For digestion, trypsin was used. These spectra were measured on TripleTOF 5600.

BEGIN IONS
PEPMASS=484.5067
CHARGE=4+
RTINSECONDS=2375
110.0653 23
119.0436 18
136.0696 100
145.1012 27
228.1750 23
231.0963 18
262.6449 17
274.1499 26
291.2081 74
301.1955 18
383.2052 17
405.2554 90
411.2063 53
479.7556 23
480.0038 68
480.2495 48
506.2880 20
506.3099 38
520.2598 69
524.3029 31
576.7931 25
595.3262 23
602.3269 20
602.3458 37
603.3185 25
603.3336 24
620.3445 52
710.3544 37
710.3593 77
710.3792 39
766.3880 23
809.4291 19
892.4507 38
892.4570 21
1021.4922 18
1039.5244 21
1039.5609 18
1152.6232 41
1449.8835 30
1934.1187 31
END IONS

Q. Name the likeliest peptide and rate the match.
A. [+144.1021]-EHLADVTELYNTNK[+144.1021] (prob. 99%)

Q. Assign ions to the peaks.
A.
231.10,internal-TE
262.64,b3^2
274.15,b1
291.21,y1
383.21,y5-18^2
405.26,y2
411.21,b2
480.00,precursor-18^4
480.25,precursor-17^4
506.29,b3-18
506.31,y3
520.26,b8^2
524.30,b3
576.79,b9^2
595.33,b4
602.35,y4-18
603.32,y4-17
620.34,y4
710.36,b5
766.39,y5-17
809.43,b6
892.46,b7-18
1021.49,b8-18
1039.52,b8
1152.62,b9